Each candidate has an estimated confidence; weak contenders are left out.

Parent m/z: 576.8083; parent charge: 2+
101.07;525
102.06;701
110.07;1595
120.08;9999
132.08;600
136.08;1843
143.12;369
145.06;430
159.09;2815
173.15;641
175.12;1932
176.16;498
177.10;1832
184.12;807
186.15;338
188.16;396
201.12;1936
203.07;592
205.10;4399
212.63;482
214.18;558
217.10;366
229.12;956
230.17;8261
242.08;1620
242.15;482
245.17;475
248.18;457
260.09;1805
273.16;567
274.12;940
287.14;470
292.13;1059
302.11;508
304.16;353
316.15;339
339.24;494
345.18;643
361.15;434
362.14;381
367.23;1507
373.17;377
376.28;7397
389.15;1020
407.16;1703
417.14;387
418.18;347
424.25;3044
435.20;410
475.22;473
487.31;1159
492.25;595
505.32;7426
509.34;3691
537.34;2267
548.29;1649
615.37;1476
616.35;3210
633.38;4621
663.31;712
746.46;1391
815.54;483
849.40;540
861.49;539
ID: SFGDLQEK[+229.1629] 0.99
Modifications: a TMT 6/10/11-plex tag on K8
Molecular formula: C48[13C]4H82N11[15N]O17
Precursor mass error: -0.4 ppm
Matched intensity: 61%
Stretches of unproven order: S1-G3
Interpreted peaks: {"immonium Q": 101.07, "immonium E": 102.06, "immonium F": 120.08, "internal FG-CO": 177.10, "internal DL-CO": 201.12, "internal FG": 205.10, "b2-H2O": 217.10, "internal DL": 229.12, "cleaved tag": 230.17, "internal LQ": 242.15, "b3-H2O": 274.12, "b3": 292.13, "y1": 376.28, "b4-H2O": 389.15, "b4": 407.16, "y2-H2O": 487.31, "y2": 505.32, "y3-H2O": 615.37, "y3-NH3": 616.35, "y3": 633.38, "y4": 746.46, "y5": 861.49}

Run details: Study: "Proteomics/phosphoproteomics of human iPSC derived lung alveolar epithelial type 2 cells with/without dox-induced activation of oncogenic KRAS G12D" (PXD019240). Source species: Homo sapiens. Recorded for this sample: strain: iPSC line with NKX2-1 GFP and SFTPC tdTomato reporters; material: iPSC-derived alveolar epithelial type 2 cells; genotype: doxycycline-inducible KRAS G12D in AAVS1; extract: whole proteome; tmt mix: doxycycline vs vehicle. The protease here was trypsin. The data come from Q Exactive HF-X. The software merged each recognised isotope cluster into one peak at charge 1.